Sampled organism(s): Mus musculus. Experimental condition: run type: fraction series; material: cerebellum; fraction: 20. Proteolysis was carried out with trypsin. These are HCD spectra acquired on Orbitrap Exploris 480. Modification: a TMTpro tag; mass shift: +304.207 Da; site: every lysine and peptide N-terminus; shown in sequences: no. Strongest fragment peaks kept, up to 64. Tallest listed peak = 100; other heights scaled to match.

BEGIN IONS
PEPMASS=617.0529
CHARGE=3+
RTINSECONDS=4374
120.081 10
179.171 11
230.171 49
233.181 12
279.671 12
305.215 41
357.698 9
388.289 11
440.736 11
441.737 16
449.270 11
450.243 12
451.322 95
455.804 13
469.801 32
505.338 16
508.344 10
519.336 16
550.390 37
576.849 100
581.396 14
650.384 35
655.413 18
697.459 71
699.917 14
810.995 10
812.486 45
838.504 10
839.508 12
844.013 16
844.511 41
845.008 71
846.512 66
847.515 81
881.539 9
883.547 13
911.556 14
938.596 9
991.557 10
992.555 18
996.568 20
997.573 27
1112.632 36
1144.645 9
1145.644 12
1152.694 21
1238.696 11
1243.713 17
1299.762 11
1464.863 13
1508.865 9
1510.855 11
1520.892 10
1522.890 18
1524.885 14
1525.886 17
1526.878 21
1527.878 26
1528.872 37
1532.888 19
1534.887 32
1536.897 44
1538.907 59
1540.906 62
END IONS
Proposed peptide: KSNVDFVK
Assignment confidence: very high, 99%
Modifications: only the fixed ones
Chemical formula: C66[13C]21H144N14[15N]6O22
Theoretical neutral mass: 1848.1291 Da
Error: +4.2 ppm
Matched intensity: 35%
Bond coverage: 6 of 7
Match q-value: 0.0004
Protein match: Heat shock 70 kDa protein 12A (Hspa12a, Q8K0U4)
Residues: 427-434
Stretches of unproven order: S2-N3
Assignments: 120.08 (F immonium), 305.22 (cleaved tag), 451.32 (y(1)), 469.80 (b(3) 2+), 519.34 (b(4) 2+), 550.39 (y(2)), 576.85 (b(5) 2+), 650.38 (b(6) 2+), 697.46 (y(3)), 699.92 (b(7) 2+), 812.49 (y(4)), 911.56 (y(5)), 938.60 (b(3)), 1112.63 (y(7)), 1152.69 (b(5)), 1299.76 (b(6))